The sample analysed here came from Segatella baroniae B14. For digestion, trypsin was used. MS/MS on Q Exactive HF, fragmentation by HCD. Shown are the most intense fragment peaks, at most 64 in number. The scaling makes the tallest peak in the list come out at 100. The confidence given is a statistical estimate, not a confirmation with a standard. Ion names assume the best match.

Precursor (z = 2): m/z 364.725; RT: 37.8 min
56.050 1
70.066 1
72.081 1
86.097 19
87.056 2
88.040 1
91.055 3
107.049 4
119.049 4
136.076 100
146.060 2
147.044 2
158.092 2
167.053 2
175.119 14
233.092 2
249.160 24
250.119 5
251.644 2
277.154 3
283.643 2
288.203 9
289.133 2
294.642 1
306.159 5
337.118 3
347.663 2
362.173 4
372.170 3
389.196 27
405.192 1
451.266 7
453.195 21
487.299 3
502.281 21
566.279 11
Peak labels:
immonium V 72.08
immonium L/I 86.10
immonium N 87.06
y1-NH3 158.09
y1 175.12
y4 487.30
Likeliest peptide: AGINVVR (prob. 0.90)
Modifications: none
Share of listed intensity explained: 13%
Backbone bonds with an ion: 2 of 6
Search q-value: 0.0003
Protein match: Putative L-asparaginase (PBR_1713, D8DV97)
Residues: 287-293
Organism: Segatella baroniae
Stretches of unproven order: A1-I3, N4-V6